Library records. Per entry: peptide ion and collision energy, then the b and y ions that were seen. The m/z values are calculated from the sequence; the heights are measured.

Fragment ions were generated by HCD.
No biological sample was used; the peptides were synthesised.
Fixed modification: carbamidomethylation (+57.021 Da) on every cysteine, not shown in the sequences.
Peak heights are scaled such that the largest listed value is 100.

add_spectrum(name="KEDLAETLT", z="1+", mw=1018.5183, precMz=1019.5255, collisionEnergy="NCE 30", mzs=np.array([233.150, 258.145, 334.197, 373.172, 486.256, 557.293, 647.361, 686.336, 787.383, 900.467]), intensities=np.array([2, 25, 3, 38, 44, 63, 2, 92, 77, 100]), ion=["y2", "b2", "y3", "b3", "b4", "b5", "y6", "b6", "b7", "b8"])

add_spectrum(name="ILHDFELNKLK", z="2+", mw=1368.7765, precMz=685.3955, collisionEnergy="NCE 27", mzs=np.array([147.113, 227.175, 260.197, 364.234, 388.292, 479.261, 502.335, 555.801, 572.311, 612.343, 615.419, 626.330, 628.854, 744.461, 755.372, 868.456, 891.530, 982.499, 1006.557, 1110.594, 1143.616, 1223.678]), intensities=np.array([6, 3, 7, 15, 2, 6, 3, 3, 100, 7, 3, 2, 20, 4, 4, 3, 10, 4, 20, 4, 11, 2]), ion=["y1", "b2", "y2", "b3", "y3", "b4", "y4", "b9^2", "y9^2", "b10^2", "y5", "b5", "y10^2", "y6", "b6", "b7", "y7", "b8", "y8", "b9", "y9", "b10"])

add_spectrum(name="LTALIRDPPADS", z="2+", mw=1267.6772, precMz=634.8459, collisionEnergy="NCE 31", mzs=np.array([106.050, 215.139, 221.077, 286.176, 389.167, 392.240, 399.260, 440.766, 486.219, 489.293, 512.344, 578.304, 582.325, 601.246, 668.445, 757.348, 783.472, 870.432, 880.525, 977.578, 983.516, 1048.615, 1163.642]), intensities=np.array([24, 25, 73, 79, 47, 2, 23, 10, 92, 7, 4, 3, 4, 14, 41, 63, 85, 100, 29, 2, 51, 42, 11]), ion=["y1", "b2", "y2", "b3", "y4", "b7^2", "b4", "b8^2", "y5", "b9^2", "b5", "y11^2", "b11^2", "y6", "b6", "y7", "b7", "y8", "b8", "b9", "y9", "b10", "b11"])

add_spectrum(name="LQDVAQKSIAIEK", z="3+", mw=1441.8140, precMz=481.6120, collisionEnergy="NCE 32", mzs=np.array([147.113, 242.150, 276.155, 357.177, 389.239, 394.747, 456.245, 458.777, 460.277, 494.295, 527.282, 543.830, 573.361, 601.343, 655.341, 660.393, 665.372, 788.488, 870.468, 916.546, 987.583, 1054.589, 1086.652, 1201.679]), intensities=np.array([49, 38, 52, 21, 22, 6, 6, 5, 38, 47, 4, 36, 16, 100, 2, 69, 47, 47, 4, 16, 28, 2, 6, 2]), ion=["y1", "b2", "y2", "b3", "y3", "y7^2", "b4", "y8^2", "y4", "y9^2", "b5", "y10^2", "y5", "y11^2", "b6", "y6", "y12^2", "y7", "b8", "y8", "y9", "b10", "y10", "y11"])

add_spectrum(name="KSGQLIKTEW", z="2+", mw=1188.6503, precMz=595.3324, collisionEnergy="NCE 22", mzs=np.array([205.097, 216.134, 334.140, 435.187, 514.298, 563.282, 627.382, 676.366, 755.477, 789.451, 856.525, 974.531, 985.568, 1061.563]), intensities=np.array([61, 16, 16, 13, 22, 58, 91, 26, 50, 16, 25, 35, 45, 100]), ion=["y1", "b2", "y2", "y3", "b5", "y4", "b6", "y5", "b7", "y6", "b8", "y8", "b9", "y9"])

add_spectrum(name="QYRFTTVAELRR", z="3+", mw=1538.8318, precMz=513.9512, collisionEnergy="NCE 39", mzs=np.array([175.119, 222.656, 322.696, 372.230, 422.754, 444.304, 448.230, 473.277, 546.812, 573.347, 644.384, 683.367, 797.394, 1096.542]), intensities=np.array([100, 48, 10, 10, 14, 10, 5, 19, 24, 5, 14, 10, 19, 5]), ion=["y1", "y3^2", "y5^2", "y6^2", "y7^2", "y3", "b3", "y8^2", "y9^2", "y4", "y5", "b11^2", "b6", "b9"])

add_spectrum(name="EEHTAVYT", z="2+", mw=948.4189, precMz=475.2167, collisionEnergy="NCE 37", mzs=np.array([120.066, 283.129, 396.151, 497.199, 568.236, 667.305]), intensities=np.array([100, 7, 21, 13, 30, 17]), ion=["y1", "y2", "b3", "b4", "b5", "b6"])

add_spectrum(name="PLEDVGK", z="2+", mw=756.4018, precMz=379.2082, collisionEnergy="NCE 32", mzs=np.array([147.113, 204.134, 211.144, 303.203, 340.187, 418.230, 455.214, 547.272, 660.356]), intensities=np.array([33, 98, 44, 85, 14, 30, 42, 77, 100]), ion=["y1", "y2", "b2", "y3", "b3", "y4", "b4", "y5", "y6"])

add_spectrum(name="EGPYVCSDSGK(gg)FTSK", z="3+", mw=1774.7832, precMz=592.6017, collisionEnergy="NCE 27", mzs=np.array([147.113, 187.071, 234.145, 335.193, 362.703, 391.214, 434.730, 482.261, 492.243, 535.759, 546.256, 615.775, 665.309, 724.399, 746.840, 781.420, 795.367, 823.878, 868.452, 983.479, 1070.511, 1230.542, 1329.610]), intensities=np.array([5, 2, 9, 10, 2, 4, 11, 16, 3, 9, 4, 100, 35, 5, 13, 14, 15, 4, 17, 15, 22, 7, 2]), ion=["y1", "b2", "y2", "y3", "y5^2", "y6^2", "y7^2", "y4", "y8^2", "y9^2", "b5", "y10^2", "y11^2", "y5", "y12^2", "y6", "y13^2", "y14^2", "y7", "y8", "y9", "y10", "y11"])